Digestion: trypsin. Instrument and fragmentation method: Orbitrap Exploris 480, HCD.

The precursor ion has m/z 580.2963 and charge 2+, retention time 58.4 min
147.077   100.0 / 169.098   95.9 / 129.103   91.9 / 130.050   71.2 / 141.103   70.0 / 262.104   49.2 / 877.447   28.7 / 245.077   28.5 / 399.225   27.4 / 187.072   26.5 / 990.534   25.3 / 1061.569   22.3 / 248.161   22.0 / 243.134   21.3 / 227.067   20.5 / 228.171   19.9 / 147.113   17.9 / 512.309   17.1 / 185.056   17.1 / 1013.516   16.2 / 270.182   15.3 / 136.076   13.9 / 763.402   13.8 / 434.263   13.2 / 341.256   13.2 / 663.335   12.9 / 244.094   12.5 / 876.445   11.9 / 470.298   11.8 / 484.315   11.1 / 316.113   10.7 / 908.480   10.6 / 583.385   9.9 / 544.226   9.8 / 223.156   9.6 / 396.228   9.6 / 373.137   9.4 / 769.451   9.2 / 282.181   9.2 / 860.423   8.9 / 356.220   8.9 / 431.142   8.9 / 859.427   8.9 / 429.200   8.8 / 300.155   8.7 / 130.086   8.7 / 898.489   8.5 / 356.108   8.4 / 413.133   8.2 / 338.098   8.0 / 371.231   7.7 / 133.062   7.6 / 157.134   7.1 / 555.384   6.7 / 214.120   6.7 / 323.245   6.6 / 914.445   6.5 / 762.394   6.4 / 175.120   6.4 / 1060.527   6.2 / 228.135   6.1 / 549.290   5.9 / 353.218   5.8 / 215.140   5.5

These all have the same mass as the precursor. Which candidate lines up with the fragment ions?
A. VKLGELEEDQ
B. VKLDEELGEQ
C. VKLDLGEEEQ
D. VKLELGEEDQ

Best fit: D
The number of matched b and y ions is 8 for A, 5 for B, 5 for C and 10 for D.

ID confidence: 99%
Fragment ions: 147.077 = y1, 262.104 = y2, 1060.527 = y9, 228.171 = b2, 341.256 = b3, 470.298 = b4, 583.385 = b5, 769.451 = b7, 898.489 = b8, 1013.516 = b9, 130.050 = y1-NH3, 244.094 = y2-H2O, 245.077 = y2-NH3, 373.137 = y3-H2O, 323.245 = b3-H2O, 555.384 = a5, 300.155 = int ELG, 316.113 = int GEE, 353.218 = int KLE-H2O, 356.220 = int LEL, 371.231 = int KLE, 429.200 = int ELGE, 431.142 = int GEED, 484.315 = int KLEL